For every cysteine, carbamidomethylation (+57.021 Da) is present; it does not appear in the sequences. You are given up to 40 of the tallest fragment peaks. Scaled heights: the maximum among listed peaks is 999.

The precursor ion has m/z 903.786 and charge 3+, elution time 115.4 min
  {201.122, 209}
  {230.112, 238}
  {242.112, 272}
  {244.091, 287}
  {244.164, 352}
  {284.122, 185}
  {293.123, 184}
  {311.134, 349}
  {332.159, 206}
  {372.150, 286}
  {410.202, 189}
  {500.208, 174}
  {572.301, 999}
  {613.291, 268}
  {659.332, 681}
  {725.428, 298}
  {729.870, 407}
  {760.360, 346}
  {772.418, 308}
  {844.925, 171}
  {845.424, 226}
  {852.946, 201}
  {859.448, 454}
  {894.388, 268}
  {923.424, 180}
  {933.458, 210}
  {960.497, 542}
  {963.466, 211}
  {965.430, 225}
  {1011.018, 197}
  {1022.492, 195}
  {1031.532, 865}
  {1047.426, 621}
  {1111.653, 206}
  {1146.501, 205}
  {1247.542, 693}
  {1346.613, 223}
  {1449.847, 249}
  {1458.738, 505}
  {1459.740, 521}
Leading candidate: NEQQLFYVTQPGSSVATSLSPGEAAK
Conf.: very high
Formula: C118H185N31O42
Theoretical neutral mass: 2708.3293 Da
Intensity explained: 59%
Backbone bonds with an ion: 14 of 25
From protein: Double-strand break repair protein (MRE11, A0A671WA93)
Position in protein: 256-281
Species: Sparus aurata
Neutral mass: 2708.336 Da
Assignments: {"y2-NH3": 201.12, "int TQ": 230.11, "int PGS": 242.11, "b2": 244.09, "int PGE": 284.12, "b3": 372.15, "b4": 500.21, "y6": 572.30, "b5": 613.29, "y7": 659.33, "y16++": 729.87, "b6": 760.36, "y8": 772.42, "y9": 859.45, "b7": 923.42, "y10": 960.50, "b8": 1022.49, "y11": 1031.53, "y16": 1458.74, "y16 isotope": 1459.74}

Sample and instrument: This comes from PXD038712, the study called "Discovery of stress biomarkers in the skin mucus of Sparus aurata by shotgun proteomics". The sample originates from Sparus aurata. Sample details: material: skin mucus; treatment: hypoxia. Digestion: trypsin. The mass spectrometer was Q Exactive.